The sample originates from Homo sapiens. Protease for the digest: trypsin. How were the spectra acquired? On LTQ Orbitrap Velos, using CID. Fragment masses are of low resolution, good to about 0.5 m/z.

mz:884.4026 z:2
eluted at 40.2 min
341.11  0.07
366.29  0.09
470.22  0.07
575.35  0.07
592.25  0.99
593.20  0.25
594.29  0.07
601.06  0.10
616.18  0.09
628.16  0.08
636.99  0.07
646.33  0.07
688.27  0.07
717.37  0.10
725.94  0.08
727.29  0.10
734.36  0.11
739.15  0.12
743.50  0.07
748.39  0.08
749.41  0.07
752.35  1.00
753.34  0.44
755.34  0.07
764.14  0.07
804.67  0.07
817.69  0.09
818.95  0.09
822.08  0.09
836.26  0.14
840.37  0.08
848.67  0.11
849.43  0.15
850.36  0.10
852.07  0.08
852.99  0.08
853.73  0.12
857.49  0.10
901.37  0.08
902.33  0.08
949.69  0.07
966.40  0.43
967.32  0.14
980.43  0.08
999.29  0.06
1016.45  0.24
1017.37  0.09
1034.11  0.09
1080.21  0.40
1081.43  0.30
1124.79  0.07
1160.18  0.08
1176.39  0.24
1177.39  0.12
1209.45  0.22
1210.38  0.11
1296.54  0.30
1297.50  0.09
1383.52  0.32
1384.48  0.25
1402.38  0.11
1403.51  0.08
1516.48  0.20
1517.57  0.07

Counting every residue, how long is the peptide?
It contains 16 residues.

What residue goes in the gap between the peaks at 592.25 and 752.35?
Gap: 160.10 | Match: cysteine (C) with carbamidomethylation | Residue mass: 160.03

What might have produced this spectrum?
IAAESSENVDC[Carbamidomethyl]PENPK[Label:13C(6)15N(2)] [99%]

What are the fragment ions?
752.35 y6 | 592.25 y5 | 753.34 y6 isotope | 966.40 y8 | 1383.52 y12 | 1296.54 y11 | 593.20 y5 isotope | 1176.39 b11 | 1016.45 b10 | 1209.45 y10 | 1516.48 b14 | 967.32 y8 isotope | 1177.39 b11 isotope | 1210.38 y10 isotope | 1402.38 b13 | 734.36 y6-H2O | 366.29 y3 | 1017.37 b10 isotope | 818.95 y15-H2O 2+ | 1297.50 y11 isotope | 901.37 b9 | 1403.51 b13 isotope | 575.35 y5-NH3 | 688.27 b7 | 1517.57 b14 isotope | 999.29 b10-NH3

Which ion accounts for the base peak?
Assignment for m/z 752.35: y6, i.e. the last 6 residues (CPENPK), charge 1+.

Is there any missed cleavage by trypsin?
Zero missed sites.